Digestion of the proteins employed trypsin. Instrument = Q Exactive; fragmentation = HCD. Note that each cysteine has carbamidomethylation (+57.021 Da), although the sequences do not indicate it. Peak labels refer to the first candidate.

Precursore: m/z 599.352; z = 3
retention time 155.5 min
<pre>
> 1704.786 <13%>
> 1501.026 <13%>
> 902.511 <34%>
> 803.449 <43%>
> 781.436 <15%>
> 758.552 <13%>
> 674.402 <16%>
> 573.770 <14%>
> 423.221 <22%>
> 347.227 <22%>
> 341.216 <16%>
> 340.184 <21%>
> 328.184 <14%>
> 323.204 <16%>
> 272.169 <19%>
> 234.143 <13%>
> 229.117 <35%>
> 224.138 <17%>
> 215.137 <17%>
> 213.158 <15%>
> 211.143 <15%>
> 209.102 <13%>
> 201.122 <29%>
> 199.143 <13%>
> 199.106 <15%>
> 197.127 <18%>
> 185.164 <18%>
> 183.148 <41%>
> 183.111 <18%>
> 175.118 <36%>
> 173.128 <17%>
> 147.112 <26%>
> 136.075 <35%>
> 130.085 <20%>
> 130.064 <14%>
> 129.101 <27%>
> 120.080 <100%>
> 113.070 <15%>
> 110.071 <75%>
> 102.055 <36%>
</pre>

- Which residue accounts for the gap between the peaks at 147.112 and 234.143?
  Spacing 87.031 -> serine (S), residue mass 87.032.

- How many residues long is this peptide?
  A total of 16 residues.

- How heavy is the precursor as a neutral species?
  The m/z less the proton mass (1.00728), all multiplied by 3, is 1795.034 Da.

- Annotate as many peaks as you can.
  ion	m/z
y1	147.112
y2	234.143
y3	347.227
y6	674.402
y7	803.449
y8	902.511
b3	341.216
b7	781.436
y1-H2O	129.101
y1-NH3	130.085
b2-H2O	224.138
b3-H2O	323.204
VEV internal	328.184
PIE internal	340.184
immonium E	102.055

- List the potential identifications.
  QLVPIETLVEVVELSK
Confidence in the match: 99%
Other candidates: n/a

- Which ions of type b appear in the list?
  b3 and b7.

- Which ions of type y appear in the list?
  y1, y2, y3, y6, y7 and y8.

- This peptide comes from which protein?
  C2H2-type domain-containing protein (Bm17571, A0A4E9FFK3), residues 97 to 112; it is shared, with other genes numbering 1.

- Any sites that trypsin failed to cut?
  Zero missed sites.